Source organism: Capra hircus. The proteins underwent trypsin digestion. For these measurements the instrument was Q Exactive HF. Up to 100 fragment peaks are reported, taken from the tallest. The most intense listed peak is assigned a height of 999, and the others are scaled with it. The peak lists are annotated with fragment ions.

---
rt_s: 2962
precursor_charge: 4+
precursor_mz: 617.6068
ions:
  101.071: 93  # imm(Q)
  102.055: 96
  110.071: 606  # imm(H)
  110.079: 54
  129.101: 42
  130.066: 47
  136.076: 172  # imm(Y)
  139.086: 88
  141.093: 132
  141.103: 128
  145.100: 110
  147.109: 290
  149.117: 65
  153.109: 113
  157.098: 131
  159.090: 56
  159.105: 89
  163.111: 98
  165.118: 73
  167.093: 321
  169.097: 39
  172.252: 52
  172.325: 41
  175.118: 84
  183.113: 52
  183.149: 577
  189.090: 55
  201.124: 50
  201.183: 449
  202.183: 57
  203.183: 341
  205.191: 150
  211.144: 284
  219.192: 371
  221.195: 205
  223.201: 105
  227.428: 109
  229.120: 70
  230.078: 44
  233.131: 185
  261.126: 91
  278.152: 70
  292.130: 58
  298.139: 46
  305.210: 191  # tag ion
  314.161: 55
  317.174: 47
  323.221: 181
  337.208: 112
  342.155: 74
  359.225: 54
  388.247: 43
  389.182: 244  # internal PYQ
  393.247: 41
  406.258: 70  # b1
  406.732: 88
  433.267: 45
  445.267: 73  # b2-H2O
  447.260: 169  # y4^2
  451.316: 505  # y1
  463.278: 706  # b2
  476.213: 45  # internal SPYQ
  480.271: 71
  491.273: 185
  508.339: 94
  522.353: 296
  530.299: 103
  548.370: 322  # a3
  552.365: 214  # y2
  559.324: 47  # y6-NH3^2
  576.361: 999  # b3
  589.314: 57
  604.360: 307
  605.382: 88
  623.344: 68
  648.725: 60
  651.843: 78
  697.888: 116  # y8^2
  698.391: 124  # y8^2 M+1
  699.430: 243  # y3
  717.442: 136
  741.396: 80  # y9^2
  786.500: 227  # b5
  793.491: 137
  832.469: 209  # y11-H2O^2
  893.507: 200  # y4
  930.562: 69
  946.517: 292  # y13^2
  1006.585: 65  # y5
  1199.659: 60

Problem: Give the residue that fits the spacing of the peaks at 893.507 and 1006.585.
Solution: The gap amounts to 113.078; the matching residue is leucine or isoleucine (L/I) at residue mass 113.084.

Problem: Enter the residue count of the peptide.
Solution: A total of 16 residues.

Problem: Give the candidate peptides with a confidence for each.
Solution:
1. [+304.2054]-TGIPIVTSPYQIH[+57.0215]FTK[+304.2054], 0.90

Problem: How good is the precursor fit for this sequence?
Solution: Calculation gives m/z 617.6097, hence an error of -4.7 ppm.

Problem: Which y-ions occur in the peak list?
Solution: y1, y2, y3, y4, y5, y8, y9 and y13.

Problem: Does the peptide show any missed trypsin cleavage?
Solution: No, none.